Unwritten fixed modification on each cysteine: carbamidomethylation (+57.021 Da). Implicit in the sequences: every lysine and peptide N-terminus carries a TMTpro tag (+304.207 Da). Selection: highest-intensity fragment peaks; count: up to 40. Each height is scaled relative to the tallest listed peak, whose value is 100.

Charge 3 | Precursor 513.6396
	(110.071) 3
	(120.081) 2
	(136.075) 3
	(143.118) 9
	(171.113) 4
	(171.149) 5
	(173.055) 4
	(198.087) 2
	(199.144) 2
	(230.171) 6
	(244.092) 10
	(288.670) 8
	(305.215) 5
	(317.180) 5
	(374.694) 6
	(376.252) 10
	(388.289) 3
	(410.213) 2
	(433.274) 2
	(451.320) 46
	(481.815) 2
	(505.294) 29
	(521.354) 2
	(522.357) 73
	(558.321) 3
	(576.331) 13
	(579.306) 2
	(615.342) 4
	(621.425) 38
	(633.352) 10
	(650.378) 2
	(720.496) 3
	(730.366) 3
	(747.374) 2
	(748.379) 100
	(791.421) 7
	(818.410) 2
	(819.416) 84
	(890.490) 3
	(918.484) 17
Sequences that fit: {"AEAGDAVVAK": "99%"}
Modified residues: only the fixed ones | Error: +0.6 ppm | Bond coverage: 9 of 9 | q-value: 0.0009 | Taxon: Homo sapiens
Labelled peaks:
	(110.071) 3 unknown
	(120.081) 2 unknown
	(136.075) 3 unknown
	(143.118) 9 internal AV-CO
	(171.113) 4 internal AV
	(171.149) 5 internal VV-CO
	(173.055) 4 internal GD
	(198.087) 2 unknown
	(199.144) 2 internal VV
	(230.171) 6 unknown
	(244.092) 10 internal AGD
	(288.670) 8 unknown
	(305.215) 5 tag ion
	(317.180) 5 unknown
	(374.694) 6 unknown
	(376.252) 10 b1
	(388.289) 3 unknown
	(410.213) 2 unknown
	(433.274) 2 unknown
	(451.320) 46 y1
	(481.815) 2 unknown
	(505.294) 29 b2
	(521.354) 2 unknown
	(522.357) 73 y2
	(558.321) 3 b3-H2O
	(576.331) 13 b3
	(579.306) 2 unknown
	(615.342) 4 b4-H2O
	(621.425) 38 y3
	(633.352) 10 b4
	(650.378) 2 unknown
	(720.496) 3 y4
	(730.366) 3 b5-H2O
	(747.374) 2 unknown
	(748.379) 100 b5
	(791.421) 7 a6
	(818.410) 2 unknown
	(819.416) 84 b6
	(890.490) 3 a7
	(918.484) 17 b7

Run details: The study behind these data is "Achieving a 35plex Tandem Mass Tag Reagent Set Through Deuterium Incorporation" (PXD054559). The sample analysed here came from Homo sapiens. The sample: material: cells. Digestion enzyme: trypsin. The peptide ions were fragmented by HCD.